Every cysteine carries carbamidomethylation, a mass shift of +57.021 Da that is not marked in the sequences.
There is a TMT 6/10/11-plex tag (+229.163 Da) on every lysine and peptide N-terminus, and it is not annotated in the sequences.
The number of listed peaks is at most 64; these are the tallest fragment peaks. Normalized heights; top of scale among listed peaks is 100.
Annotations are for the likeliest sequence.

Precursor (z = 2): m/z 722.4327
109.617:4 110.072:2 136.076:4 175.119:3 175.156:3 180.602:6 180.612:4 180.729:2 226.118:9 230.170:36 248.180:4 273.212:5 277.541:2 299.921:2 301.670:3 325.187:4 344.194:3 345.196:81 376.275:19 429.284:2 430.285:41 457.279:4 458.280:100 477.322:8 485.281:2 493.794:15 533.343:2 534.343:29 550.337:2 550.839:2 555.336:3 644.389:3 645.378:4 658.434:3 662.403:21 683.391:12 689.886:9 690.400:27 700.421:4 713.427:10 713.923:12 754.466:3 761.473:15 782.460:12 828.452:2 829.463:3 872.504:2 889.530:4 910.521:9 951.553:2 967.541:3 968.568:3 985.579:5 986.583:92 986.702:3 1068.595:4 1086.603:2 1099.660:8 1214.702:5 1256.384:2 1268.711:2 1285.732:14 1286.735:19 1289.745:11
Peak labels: int PQ at 226.118 | cleaved tag at 230.170 | int PQV at 325.187 | b1 at 345.196 | y1 at 376.275 | a2 at 430.285 | b2 at 458.280 | y2 at 477.322 | y7-NH3++ at 485.281 | y7++ at 493.794 | y3 at 534.343 | y8++ at 550.337 | y8++ isotope at 550.839 | b3 at 555.336 | y4-H2O at 644.389 | y4-NH3 at 645.378 | y4 at 662.403 | b4 at 683.391 | precursor-H2O++ at 713.427 | precursor-NH3++ at 713.923 | a5 at 754.466 | y5 at 761.473 | b5 at 782.460 | y6-NH3 at 872.504 | y6 at 889.530 | b6 at 910.521 | b7 at 967.541 | y7-H2O at 968.568 | y7 at 986.583 | b8 at 1068.595 | y8 at 1099.660
Suggested sequence: DIPQVQGTK
Assignment confidence: 99%
PTMs: only the fixed ones | Calculated mass: 1442.8499 Da | Error: +0.7 ppm | Explained intensity: 77% | Bonds covered: 8 of 8 | Measured neutral mass: 1442.851 Da | Order not fixed by the main ion series: none

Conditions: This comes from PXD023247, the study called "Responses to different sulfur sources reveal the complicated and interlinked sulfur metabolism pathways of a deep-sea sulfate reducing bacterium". The analysed material came from Oceanidesulfovibrio marinus. Recorded for this sample: run type: fraction series; strain: CS1; material: cells. Enzyme: trypsin. Acquisition details: instrument Q Exactive Plus, fragmentation HCD.